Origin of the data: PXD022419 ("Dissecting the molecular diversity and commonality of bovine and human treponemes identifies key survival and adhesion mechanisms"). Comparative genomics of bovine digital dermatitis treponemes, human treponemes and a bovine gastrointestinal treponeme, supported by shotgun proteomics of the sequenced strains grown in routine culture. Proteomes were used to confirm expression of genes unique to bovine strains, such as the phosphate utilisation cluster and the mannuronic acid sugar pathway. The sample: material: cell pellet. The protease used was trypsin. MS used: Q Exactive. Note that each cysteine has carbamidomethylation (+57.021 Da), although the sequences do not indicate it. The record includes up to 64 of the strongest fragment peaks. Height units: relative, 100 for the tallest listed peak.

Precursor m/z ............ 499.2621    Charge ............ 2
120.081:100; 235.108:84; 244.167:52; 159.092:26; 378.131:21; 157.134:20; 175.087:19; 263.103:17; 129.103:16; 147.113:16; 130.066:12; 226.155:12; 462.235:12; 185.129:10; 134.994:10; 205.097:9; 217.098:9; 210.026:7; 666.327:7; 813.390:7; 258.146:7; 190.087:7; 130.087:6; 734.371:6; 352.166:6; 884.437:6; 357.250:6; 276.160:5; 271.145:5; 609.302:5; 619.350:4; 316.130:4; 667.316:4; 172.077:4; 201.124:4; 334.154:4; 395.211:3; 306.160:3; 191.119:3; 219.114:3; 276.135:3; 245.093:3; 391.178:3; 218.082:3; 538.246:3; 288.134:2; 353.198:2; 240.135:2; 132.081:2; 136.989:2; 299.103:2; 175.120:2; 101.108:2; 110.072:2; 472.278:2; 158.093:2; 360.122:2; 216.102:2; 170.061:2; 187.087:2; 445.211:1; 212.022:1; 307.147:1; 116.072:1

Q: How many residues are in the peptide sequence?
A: 8 residues.

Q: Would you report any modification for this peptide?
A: No, there is none to report.

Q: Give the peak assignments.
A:
y1: 147.11
y2: 276.16
y3: 462.24
y4: 609.30
y5: 666.33
y6: 813.39
y7: 884.44
b2: 185.13
y1-H2O: 129.10
y1-NH3: 130.09
y2-H2O: 258.15
y3-NH3: 445.21
a2: 157.13
internal AFG: 276.14
internal FGF: 352.17
internal GFW: 391.18
internal FGFW: 538.25
K immonium: 101.11
F immonium: 120.08
W immonium: 159.09

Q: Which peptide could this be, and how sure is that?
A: IAFGFWEK, probability 0.99
Further peaks fit a co-eluting peptide: DFDFDLPK/2 at m/z 498.74, with y2 244.17, b2 263.10, y3 357.25, b3 378.13, y4 472.28, y5 619.35, y6 734.37